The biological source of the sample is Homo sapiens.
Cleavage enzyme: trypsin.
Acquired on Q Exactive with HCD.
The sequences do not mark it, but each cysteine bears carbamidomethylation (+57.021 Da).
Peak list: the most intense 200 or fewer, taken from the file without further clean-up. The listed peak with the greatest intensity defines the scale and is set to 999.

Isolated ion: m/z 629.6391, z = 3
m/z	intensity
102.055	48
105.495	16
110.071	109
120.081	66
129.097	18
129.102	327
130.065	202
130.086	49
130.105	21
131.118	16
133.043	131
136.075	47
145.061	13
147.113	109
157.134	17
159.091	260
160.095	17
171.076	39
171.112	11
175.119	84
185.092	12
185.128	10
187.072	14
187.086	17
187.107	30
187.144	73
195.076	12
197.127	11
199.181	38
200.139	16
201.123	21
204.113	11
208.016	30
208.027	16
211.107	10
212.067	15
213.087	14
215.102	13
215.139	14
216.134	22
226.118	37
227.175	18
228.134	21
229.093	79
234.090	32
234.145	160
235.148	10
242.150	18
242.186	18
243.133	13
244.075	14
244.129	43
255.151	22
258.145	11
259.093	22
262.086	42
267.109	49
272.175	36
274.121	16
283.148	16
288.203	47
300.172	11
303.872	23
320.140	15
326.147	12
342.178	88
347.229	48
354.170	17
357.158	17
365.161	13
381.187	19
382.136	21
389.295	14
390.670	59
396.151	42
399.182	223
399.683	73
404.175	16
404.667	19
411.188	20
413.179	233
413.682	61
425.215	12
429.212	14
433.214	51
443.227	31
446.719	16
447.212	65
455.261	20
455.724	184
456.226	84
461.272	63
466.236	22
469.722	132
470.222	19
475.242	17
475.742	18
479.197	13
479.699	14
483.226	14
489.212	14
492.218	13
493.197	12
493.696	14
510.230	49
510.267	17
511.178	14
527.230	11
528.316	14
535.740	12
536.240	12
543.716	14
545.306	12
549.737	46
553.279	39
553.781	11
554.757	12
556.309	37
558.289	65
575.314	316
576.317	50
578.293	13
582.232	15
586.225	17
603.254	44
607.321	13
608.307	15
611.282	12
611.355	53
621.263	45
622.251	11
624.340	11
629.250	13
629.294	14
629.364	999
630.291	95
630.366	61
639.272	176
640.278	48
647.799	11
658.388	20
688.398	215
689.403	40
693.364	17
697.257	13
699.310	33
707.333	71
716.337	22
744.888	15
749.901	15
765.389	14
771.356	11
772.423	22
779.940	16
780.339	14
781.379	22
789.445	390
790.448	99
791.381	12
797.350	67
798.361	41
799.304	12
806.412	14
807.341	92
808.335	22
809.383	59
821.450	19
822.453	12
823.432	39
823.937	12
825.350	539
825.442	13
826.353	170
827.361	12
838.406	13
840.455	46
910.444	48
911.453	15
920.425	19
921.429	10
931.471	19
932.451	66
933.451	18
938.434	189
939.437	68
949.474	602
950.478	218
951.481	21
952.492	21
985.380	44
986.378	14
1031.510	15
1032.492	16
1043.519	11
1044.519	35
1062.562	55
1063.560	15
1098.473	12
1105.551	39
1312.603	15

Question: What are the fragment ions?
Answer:
- Imm-E, 102.06
- Imm-H, 110.07
- y1-H2O, 129.10
- y1-NH3, 130.09
- y1-H2O iso1, 130.11
- Imm-C(cam), 133.04
- y1, 147.11
- Imm-W, 159.09
- Imm-W iso1, 160.10
- int. TI-CO, 187.14
- int. TI-H2O, 197.13
- int. IN-CO, 200.14
- int. IS, 201.12
- int. TI, 215.14
- a2, 216.13
- b2-H2O, 226.12
- int. IN, 228.13
- int. NN, 229.09
- int. CT-CO, 234.09
- y2, 234.15
- y2 iso1, 235.15
- int. CT-H2O, 244.08
- b2, 244.13
- int. EE, 259.09
- int. CT, 262.09
- int. HE, 267.11
- int. WI-CO, 272.18
- int. IC, 274.12
- int. WI, 300.17
- b5²⁺, 320.14
- int. INN, 342.18
- y3, 347.23
- b3, 381.19
- int. DHE, 382.14
- int. HEE, 396.15
- b6-H2O²⁺, 404.18
- b6-NH3²⁺, 404.67
- b6²⁺, 413.18
- b6²⁺ iso1, 413.68
- int. EWI, 429.21
- int. TINN, 443.23
- int. INNI, 455.26
- y4, 461.27
- y8-H2O²⁺, 466.24
- b7²⁺, 469.72
- b7²⁺ iso1, 470.22
- y8²⁺, 475.24
- y8²⁺ iso1, 475.74
- int. CTIN, 489.21
- b4-H2O, 492.22
- b4, 510.23
- int. DHEE, 511.18
- b8²⁺, 549.74
- y5-NH3, 558.29
- y5, 575.31
- y5 iso1, 576.32
- int. HEEW, 582.23
- a5, 611.28
- b5-H2O, 621.26
- b5-NH3, 622.25
- b5, 639.27
- b5 iso1, 640.28
- b10-H2O²⁺, 647.80
- y6, 688.40
- y6 iso1, 689.40
- y7-NH3, 772.42
- y7, 789.45
- y7 iso1, 790.45
- b6-H2O, 807.34
- b6, 825.35
- b6 iso1, 826.35
- b6 iso2, 827.36
- a7, 910.44
- a7 iso1, 911.45
- b7-H2O, 920.43
- b7-H2O iso1, 921.43
- y8-H2O, 931.47
- y8-NH3, 932.45
- y8-NH3 iso1, 933.45
- b7, 938.43
- b7 iso1, 939.44
- y8, 949.47
- y8 iso1, 950.48
- y8 iso2, 951.48
- y8 iso3, 952.49
- y9, 1062.56
- y9 iso1, 1063.56
- b8, 1098.47
- b10, 1312.60

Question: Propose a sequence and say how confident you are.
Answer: KDHEEWICTINNISK 0.99

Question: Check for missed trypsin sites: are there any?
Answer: 1 missed, following K1.

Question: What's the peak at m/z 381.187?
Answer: Ion b3 is the peak at m/z 381.187: the first 3 residues (KDH), charge 1+.

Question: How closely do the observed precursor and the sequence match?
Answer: The computed m/z is 629.6404; the error is therefore -2.0 ppm.

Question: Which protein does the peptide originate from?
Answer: DCC-interacting protein 13-alpha (APPL1, Q9UKG1), residues 361 to 375.